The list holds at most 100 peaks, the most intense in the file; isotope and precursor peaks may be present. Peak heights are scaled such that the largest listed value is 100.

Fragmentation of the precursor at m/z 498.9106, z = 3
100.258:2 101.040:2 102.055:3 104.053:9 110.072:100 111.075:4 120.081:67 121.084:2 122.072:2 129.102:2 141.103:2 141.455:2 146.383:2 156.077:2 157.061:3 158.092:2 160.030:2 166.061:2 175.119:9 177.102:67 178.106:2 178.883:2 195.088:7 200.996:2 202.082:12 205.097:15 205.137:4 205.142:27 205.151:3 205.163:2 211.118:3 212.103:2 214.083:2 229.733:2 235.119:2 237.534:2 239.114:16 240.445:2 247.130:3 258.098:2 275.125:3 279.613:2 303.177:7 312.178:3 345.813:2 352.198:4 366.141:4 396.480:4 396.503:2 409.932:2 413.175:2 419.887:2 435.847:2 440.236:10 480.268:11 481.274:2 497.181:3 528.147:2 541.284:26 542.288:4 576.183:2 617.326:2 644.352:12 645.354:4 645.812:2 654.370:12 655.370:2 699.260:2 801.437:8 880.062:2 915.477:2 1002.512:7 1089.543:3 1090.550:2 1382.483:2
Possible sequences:
  GFSNSSNFITHQR (0.99)
Elemental formula: C64H95N21O21; Precursor mass error: +5.9 ppm; Intensity explained: 70%; Protein match: Zinc finger and SCAN domain-containing protein 2 (ZSCAN2, Q7Z7L9); Residues: 594-606; Protein's organism: Homo sapiens; Precursor neutral mass: 1493.710 Da; Residues the ladder does not order: G1-F2, S3-N4
Annotation: 175.119 = y(1) +R, 303.177 = y(2) +Q, 440.236 = y(3) +H, 541.284 = y(4) +T, 654.370 = y(5) +I, 801.437 = y(6) +F, 915.477 = y(7) +N, 1002.512 = y(8) +S, 1089.543 = y(9) +S, 645.812 = y(11) 2+ +SN, 205.097 = b(2) +GF, 158.092 = y(1)-NH3, 177.102 = a(2), 202.082 = int. SN, 211.118 = int. TH-CO, 239.114 = int. TH, 352.198 = int. ITH, 110.072 = imm. H, 120.081 = imm. F, 111.075 = imm. H isotope, 121.084 = imm. F isotope, 178.106 = a(2) isotope, 542.288 = y(4) isotope, 655.370 = y(5) isotope, 1090.550 = y(9) isotope

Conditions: Sample from Homo sapiens. Conditions of this sample: strain: U2OS; material: cells; method: Q Exactive HF; fraction: F5. Protease: trypsin. Ions fragmented via HCD.